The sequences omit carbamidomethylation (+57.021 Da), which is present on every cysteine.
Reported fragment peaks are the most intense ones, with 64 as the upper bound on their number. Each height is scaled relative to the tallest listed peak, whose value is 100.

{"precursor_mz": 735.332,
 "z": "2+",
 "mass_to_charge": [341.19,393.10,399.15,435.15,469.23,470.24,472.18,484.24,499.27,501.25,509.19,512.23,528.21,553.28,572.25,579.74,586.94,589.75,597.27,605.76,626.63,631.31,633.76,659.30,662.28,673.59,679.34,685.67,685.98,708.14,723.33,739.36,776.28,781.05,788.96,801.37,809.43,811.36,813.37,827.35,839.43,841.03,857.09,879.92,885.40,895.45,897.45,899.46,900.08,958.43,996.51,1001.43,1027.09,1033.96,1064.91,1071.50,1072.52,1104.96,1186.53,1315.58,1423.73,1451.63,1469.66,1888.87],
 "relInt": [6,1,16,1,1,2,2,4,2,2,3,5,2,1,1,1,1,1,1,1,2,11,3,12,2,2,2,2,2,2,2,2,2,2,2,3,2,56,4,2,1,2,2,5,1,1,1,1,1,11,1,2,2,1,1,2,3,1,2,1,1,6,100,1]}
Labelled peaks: {"341.19": "y3 +HGK", "811.36": "y7", "958.43": "y8 +F", "1071.50": "y9 +L", "1186.53": "y10 +D", "1315.58": "y11 +E", "399.15": "b4", "512.23": "b5 +L", "659.30": "b6 +F", "885.40": "b8 +PE", "633.76": "b11++ +DEH", "662.28": "b12++ +G", "484.24": "a5", "631.31": "a6", "1469.66": "precursor"}
Rank 1: PGEDLFPEDEHGK
Confidence: 99%
Mods: none
Monoisotopic mass: 1468.6470 Da
Explained intensity: 71%
Backbone bonds with an ion: 9 of 12
From protein: Aldo-keto reductase family 1, member C19 (Akr1c19, G3X9Y6)
Organism: Mus musculus
Precursor neutral mass: 1468.649 Da

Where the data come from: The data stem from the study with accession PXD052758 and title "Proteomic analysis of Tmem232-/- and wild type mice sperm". The specimen is from Mus musculus. Sample details: material: sperm from caudal epididymis; time: 8 weeks old; multiplexed genotypes: Tmem232 knockout and wild type. Peptides were generated by digestion with trypsin. The instrument used was timsTOF Pro. Fragments with a clear isotope pattern were recalculated as singly charged ions.